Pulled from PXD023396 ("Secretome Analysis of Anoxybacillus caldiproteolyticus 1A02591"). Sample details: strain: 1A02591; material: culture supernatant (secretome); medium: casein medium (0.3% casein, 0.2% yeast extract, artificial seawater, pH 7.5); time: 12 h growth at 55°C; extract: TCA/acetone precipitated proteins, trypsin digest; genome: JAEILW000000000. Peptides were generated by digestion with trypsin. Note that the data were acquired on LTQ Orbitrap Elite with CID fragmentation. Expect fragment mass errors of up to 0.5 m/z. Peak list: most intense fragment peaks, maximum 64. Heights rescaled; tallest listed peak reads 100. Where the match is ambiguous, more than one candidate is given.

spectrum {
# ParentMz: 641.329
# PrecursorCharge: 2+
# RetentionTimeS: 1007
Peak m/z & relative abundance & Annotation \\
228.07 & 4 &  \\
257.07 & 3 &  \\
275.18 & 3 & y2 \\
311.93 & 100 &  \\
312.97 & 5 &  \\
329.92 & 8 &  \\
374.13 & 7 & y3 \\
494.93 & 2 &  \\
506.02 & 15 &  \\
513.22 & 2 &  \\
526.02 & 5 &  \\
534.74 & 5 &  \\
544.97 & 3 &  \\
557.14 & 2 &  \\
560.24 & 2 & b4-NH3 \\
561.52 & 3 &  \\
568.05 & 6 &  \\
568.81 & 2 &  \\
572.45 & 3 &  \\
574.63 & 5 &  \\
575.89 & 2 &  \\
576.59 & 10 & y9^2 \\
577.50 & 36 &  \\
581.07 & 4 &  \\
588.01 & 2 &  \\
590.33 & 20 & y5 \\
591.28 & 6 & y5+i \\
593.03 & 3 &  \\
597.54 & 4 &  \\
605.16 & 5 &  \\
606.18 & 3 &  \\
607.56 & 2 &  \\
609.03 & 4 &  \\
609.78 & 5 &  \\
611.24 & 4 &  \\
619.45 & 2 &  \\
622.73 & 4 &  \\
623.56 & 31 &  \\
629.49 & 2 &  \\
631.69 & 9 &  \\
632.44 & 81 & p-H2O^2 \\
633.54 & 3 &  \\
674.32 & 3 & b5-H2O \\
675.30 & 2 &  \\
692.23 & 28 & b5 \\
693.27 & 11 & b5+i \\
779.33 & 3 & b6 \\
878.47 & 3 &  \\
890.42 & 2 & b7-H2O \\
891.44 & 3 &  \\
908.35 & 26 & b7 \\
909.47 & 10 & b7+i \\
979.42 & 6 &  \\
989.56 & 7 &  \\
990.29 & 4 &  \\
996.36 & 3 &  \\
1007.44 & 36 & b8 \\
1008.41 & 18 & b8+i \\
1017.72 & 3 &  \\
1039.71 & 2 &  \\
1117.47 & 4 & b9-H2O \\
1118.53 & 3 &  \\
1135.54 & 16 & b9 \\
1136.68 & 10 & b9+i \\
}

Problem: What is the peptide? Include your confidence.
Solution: ERQYDSEVKK, fairly confident, 90%

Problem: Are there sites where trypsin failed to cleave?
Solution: Missed cleavages: 2; C-terminal to R2 and K9.